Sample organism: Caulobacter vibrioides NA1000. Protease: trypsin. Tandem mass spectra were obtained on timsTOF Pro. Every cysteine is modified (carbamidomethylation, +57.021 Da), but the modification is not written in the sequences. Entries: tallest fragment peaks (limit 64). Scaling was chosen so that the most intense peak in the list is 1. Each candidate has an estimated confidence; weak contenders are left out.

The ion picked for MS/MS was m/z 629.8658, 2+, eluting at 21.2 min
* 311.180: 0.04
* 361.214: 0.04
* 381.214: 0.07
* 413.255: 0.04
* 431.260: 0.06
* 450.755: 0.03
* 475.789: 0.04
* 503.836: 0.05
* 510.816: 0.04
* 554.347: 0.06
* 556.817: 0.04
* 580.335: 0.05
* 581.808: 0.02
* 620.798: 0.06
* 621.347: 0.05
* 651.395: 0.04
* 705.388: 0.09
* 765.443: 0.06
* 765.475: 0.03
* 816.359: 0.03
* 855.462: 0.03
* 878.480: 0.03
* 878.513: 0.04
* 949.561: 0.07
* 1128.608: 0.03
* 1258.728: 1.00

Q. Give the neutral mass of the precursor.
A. Using (m/z − 1.00728) × 2, the mass is 1257.717 Da.

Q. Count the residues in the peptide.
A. 11 residues in total.

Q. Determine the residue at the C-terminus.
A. K, that is, lysine.

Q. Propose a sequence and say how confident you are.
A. VAVRQPNLAYK
How sure: 99%

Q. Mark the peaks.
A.
* 381.214 = y(3)
* 554.347 = b(5)
* 556.817 = b(10)++
* 580.335 = y(10)++
* 621.347 = parent-NH3++
* 651.395 = b(6)
* 705.388 = y(6)
* 765.443 = b(7)
* 878.513 = b(8)
* 949.561 = b(9)
* 1258.728 = parent

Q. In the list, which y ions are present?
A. y3, y6 and y10.

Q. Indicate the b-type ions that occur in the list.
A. b5, b6, b7, b8, b9 and b10.

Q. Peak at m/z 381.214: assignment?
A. The ion observed at m/z 381.214 is y(3). It represents the last 3 residues (AYK), charge 1+.